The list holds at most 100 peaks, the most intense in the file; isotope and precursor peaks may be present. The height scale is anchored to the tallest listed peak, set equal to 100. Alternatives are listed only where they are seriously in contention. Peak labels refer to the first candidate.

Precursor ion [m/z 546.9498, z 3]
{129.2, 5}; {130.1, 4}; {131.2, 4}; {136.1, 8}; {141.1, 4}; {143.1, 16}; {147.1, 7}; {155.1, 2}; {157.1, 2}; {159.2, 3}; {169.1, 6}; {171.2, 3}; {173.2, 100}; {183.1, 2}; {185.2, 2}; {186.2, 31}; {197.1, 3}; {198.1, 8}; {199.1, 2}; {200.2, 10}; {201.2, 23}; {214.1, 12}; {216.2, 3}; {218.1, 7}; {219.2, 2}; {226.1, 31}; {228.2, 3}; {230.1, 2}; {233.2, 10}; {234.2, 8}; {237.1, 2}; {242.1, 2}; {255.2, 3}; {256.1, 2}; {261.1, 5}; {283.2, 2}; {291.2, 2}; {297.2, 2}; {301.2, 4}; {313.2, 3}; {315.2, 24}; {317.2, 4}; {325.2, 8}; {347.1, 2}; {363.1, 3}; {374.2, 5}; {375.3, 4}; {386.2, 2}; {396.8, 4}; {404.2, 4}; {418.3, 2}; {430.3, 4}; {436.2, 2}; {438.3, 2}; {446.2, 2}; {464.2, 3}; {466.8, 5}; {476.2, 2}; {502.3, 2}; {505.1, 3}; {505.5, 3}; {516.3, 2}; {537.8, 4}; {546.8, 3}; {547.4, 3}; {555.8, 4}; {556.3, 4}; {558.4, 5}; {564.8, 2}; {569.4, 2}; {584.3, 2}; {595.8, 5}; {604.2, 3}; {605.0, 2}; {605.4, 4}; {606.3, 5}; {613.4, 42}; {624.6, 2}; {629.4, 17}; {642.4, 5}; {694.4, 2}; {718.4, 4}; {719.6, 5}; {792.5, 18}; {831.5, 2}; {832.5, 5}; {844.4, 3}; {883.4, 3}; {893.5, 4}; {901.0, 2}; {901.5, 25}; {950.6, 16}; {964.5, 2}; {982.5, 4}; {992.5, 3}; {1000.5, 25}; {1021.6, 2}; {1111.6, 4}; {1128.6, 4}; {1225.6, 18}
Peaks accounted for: 147.1 is y(1) | 404.2 is y(4) | 505.5 is y(5) | 642.4 is y(6) | 844.4 is y(8) | 901.5 is y(9) | 1000.5 is y(10) | 1128.6 is y(11) | 564.8 is y(11)++ | 1225.6 is y(12) | 613.4 is y(12)++ | 201.2 is b(2) | 315.2 is b(3) | 216.2 is y(2)-H2O | 297.2 is b(3)-H2O | 173.2 is a(2)
What it could be:
#1 TVNVPQVGSDHTGLSK: high
PTMs: none
Theoretical neutral mass: 1637.8373 Da
Bond coverage: 11 of 15
From protein: V-type proton ATPase subunit D (AB1Y20_008742, A0AB34IR72)
Taxon: Prymnesium parvum
Measured neutral mass: 1637.828 Da
Order not fixed by the main ion series: T1-V2, S9-D10, G13-S15

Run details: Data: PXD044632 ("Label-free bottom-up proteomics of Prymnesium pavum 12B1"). Species of origin: Prymnesium parvum. Experimental condition: strain: 12B1; material: lyophilized cell pellet; extract: tryptic peptides (urea/SDS lysate). Digested with trypsin. The fragmentation method was HCD, and the measurements were made on Orbitrap Fusion. Low-resolution MS/MS; allow 0.5 m/z on fragment masses.